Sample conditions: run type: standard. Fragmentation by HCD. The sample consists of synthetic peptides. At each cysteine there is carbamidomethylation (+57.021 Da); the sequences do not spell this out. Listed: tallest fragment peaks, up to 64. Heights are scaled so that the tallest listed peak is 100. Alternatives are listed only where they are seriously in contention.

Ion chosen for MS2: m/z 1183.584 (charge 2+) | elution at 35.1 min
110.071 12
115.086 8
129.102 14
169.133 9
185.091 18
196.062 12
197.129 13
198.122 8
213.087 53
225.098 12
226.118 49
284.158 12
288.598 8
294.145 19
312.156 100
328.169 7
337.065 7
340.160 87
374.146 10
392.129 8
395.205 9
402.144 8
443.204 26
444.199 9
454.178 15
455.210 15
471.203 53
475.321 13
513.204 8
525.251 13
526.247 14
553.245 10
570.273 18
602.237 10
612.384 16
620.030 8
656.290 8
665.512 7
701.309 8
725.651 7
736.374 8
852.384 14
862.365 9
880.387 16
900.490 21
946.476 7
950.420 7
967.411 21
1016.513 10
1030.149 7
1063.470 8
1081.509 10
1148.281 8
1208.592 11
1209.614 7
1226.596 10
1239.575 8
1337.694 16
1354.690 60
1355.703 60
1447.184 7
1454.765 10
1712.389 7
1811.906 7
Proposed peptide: DPVMPQNMVPLEDSNSHSLKK 90%
Mods: none | Share of listed intensity explained: 52% | Cleavages seen: 6 of 20 | Observed mass: 2365.153 Da | Stretches of unproven order: D1-P2, M4-V9, P10-D13, S14-S16, S18-K21
What each peak is: 475.321 is y4, 612.384 is y5, 900.490 is y8, 1354.690 is y12, 213.087 is b2, 312.156 is b3, 129.102 is y1-H2O, 294.145 is b3-H2O, 185.091 is a2, 284.158 is a3, 328.169 is int. PVM, 340.160 is int. PQN, 471.203 is int. MPQN, 570.273 is int. PQNMV, 656.290 is int. PLEDSN, 110.071 is imm(H), 1355.703 is y12 isotope